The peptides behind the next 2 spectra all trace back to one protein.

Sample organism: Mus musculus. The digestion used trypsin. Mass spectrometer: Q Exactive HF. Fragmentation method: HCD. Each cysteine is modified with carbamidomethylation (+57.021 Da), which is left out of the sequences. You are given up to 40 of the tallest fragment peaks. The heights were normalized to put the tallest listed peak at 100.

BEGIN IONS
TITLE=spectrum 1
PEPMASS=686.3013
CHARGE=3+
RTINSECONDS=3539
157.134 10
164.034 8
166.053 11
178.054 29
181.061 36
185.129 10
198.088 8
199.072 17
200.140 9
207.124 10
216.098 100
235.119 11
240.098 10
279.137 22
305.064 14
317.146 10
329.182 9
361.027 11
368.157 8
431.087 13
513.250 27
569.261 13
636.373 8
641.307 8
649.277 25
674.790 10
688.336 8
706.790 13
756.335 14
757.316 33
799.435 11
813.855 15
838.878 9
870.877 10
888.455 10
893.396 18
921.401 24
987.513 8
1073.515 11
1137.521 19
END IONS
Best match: SQTNLTDCPFHDQPHLM[Oxidation]
Certainty: 99%
Interpreted peaks:
y1	166.053
b2-H2O	198.088
b2-NH3	199.072
int. PH-CO	207.124
b2	216.098
int. PH	235.119
y2	279.137
b3	317.146
int. TNL	329.182
y4	513.250
y9^2	569.261
y5	641.307
y10^2	649.277
y11-CH4SO^2	674.790
y11^2	706.790
y6	756.335
y12^2	757.316
y13^2	813.855
y14-CH4SO^2	838.878
y14^2	870.877
y7	893.396
y15^2	921.401
y9-CH4SO	1073.515
y9	1137.521

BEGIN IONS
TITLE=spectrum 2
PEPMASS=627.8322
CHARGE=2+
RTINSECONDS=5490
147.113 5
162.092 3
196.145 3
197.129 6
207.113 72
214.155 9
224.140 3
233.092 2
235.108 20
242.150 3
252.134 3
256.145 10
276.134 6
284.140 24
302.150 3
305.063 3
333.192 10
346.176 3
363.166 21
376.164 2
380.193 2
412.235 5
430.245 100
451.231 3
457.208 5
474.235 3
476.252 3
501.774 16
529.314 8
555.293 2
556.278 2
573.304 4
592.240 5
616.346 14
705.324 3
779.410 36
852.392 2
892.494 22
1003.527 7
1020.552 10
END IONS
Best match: SFQIYSVPWK
Certainty: 99%
Interpreted peaks:
y1	147.113
int. VP	197.129
a2	207.113
int. QI-CO	214.155
b2	235.108
int. QI	242.150
int. PW-CO	256.145
int. FQ	276.134
int. PW	284.140
y2	333.192
b3	363.166
y3-H2O	412.235
y3	430.245
b4	476.252
y8-H2O^2	501.774
y4	529.314
y5	616.346
y6	779.410
y7	892.494
y8-NH3	1003.527
y8	1020.552

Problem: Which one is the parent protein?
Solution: Cystatin-C (Cst3, P21460).

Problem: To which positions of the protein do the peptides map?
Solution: SQTNLTDCPFHDQPHLM (96-112), SFQIYSVPWK (118-127).

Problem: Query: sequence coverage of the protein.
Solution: The peptides cover 27 of the 140 residues, i.e. 19%.